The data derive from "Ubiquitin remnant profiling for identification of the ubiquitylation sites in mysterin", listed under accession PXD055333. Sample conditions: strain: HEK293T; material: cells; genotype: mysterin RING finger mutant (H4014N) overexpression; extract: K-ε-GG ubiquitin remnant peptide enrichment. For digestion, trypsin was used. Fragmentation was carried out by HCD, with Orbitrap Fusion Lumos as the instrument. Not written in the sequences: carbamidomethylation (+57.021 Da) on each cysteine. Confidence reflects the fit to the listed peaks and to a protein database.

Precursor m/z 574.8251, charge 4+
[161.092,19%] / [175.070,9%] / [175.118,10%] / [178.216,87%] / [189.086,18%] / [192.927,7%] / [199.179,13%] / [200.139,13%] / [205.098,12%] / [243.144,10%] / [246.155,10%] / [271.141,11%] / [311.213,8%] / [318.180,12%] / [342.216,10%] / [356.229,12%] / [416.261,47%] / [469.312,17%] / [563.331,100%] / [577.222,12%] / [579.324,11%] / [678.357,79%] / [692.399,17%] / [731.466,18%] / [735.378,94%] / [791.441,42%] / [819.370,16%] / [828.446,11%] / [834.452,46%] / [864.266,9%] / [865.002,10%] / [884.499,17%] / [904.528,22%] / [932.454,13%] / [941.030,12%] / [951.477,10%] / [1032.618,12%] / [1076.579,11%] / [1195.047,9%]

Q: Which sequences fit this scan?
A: TSNLLLSHAGILK[GG]VGDFGLAR
Probability: 99%

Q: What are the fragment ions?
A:
| m/z | ion |
|---|---|
| 175.118 | y1 |
| 246.155 | y2 |
| 416.261 | y4 |
| 563.331 | y5 |
| 678.357 | y6 |
| 735.378 | y7 |
| 834.452 | y8 |
| 1076.579 | y9 |
| 884.499 | y16(2+) |
| 189.086 | b2 |
| 941.030 | b17(2+) |
| 342.216 | y3-NH3 |
| 161.092 | a2 |
| 205.098 | internal FG |
| 318.180 | internal FGL |
| 356.229 | internal LK[GG] |
| 469.312 | internal ILK[GG] |

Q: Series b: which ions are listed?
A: b2 and b17.

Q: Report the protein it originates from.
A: Cyclin-dependent kinase 11A (CDK11A, Q9UQ88), residues 553 to 573 (other genes whose proteins hold it: 1).